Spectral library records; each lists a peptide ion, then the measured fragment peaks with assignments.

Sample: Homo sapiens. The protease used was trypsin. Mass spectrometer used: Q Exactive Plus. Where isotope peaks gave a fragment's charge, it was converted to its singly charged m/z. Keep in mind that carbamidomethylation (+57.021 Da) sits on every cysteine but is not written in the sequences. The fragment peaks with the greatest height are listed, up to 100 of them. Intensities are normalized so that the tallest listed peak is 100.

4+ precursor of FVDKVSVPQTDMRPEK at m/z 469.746
101.071: 2 <Imm-Q>
103.055: 1
110.071: 2
115.087: 4
120.081: 35 <Imm-F>
129.102: 13 <y1-H2O>
130.086: 4 <y1-NH3>
136.076: 3
147.113: 5 <y1>
159.113: 4
175.119: 1
187.108: 2 <y3^2>
198.124: 3 <int. PQ-CO>
199.180: 1
219.149: 15 <a2>
226.119: 13 <int. PQ>
244.129: 4 <int. DK>
247.144: 5 <b2>
247.641: 2
305.955: 3
324.691: 2
325.188: 2 <int. VPQ>
327.167: 2 <int. PQT>
343.196: 4 <int. VDK>
365.219: 2
365.718: 2
388.192: 1 <y6^2>
395.102: 2
396.105: 7
407.206: 2
430.230: 2 <int. DKVS>
442.194: 9 <int. PQTD>
452.168: 8
458.883: 2
459.294: 3
464.560: 3
493.739: 4 <y8-H2O^2>
501.304: 5
511.289: 2
514.244: 2 <int. MRPE>
521.251: 4
529.302: 5
532.259: 1
547.298: 3
565.346: 5
571.324: 2 <b5-H2O>
589.338: 3 <b5>
593.341: 2
600.807: 1 <y10^2>
622.296: 4
630.365: 1
641.324: 5
658.357: 9 <b6-H2O>
660.350: 35 <y5>
666.395: 3
676.367: 13 <b6>
676.374: 3
693.855: 2 <y12^2>
745.408: 3
747.440: 6
750.452: 8
757.425: 3 <b7-H2O>
760.385: 1
775.383: 4 <y6>
776.427: 2
788.382: 4
876.423: 21 <y7>
937.490: 8
938.007: 4
955.427: 3
973.438: 3
987.458: 1 <y8-NH3>
987.466: 10
994.518: 5
1004.483: 10 <y8>
1066.498: 11
1083.522: 11 <y9-H2O>
1084.507: 2 <y9-NH3>
1101.537: 100 <y9>
1124.556: 3
1180.621: 8
1282.670: 3
1287.635: 3 <y11>
1406.812: 2
1514.802: 2 <y13>
1629.823: 5 <y14>
1728.898: 5 <y15>
Confidence in the match: almost certain

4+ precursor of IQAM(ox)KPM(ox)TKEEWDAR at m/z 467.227
110.072: 4
129.103: 5
131.118: 3
136.076: 3
141.065: 1
143.082: 7
143.117: 1
175.119: 4 <y1>
187.071: 2
191.085: 5
201.123: 1
219.079: 2
222.656: 4
242.150: 1 <b2>
246.156: 8 <y2>
282.119: 3
300.154: 2
411.097: 10
433.233: 3
547.262: 2 <y4>
557.606: 4
562.275: 7
573.348: 4
633.313: 10
635.332: 2
694.355: 1
746.395: 8
805.342: 1 <y6>
827.326: 2
901.458: 6
902.443: 2
905.538: 6
956.367: 1
1130.506: 2
1182.568: 17
1229.574: 3
1278.570: 7 <y10>
1313.596: 2
1382.631: 3
1399.664: 100
1406.659: 4 <y11>
1560.750: 8 <y13-CH4SO>
1607.770: 2
1624.744: 14 <y13>
1671.787: 12
1734.786: 16 <y14-H2O>
1737.773: 2
1752.793: 2 <y14>
1864.621: 6
Confidence in the match: almost certain